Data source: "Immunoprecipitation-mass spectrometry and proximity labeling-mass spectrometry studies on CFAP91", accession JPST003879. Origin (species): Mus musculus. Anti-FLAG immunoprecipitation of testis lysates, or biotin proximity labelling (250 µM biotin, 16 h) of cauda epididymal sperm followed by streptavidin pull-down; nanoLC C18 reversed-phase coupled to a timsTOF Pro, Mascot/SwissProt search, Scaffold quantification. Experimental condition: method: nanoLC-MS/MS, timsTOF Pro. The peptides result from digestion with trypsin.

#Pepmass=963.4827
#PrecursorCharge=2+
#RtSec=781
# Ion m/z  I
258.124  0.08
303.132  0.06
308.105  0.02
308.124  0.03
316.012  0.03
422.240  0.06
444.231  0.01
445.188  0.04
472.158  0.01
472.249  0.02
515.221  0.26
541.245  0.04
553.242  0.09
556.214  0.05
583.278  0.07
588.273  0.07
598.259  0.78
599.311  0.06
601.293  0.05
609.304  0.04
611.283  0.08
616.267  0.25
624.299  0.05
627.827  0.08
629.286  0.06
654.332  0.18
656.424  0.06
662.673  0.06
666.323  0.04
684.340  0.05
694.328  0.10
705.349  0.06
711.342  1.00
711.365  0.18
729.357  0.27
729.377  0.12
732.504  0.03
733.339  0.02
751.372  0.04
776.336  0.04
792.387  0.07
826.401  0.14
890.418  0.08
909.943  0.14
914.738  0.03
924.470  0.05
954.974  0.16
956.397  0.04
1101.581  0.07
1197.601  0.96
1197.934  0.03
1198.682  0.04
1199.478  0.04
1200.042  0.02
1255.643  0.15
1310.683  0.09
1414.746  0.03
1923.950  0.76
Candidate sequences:
  (+57.02)-AWEATLPPLNDSVQAEK (prob. 0.35)
  none of these (prob. 0.65)
Marked peaks: 890.418 -> y(8); 1197.601 -> y(11) +PPL; 599.311 -> y(11)^2+; 1310.683 -> y(12) +L; 515.221 -> b(4); 616.267 -> b(5) +T; 729.357 -> b(6) +L; 826.401 -> b(7) +P; 598.259 -> b(5)-18; 711.342 -> b(6)-18; 588.273 -> a(5)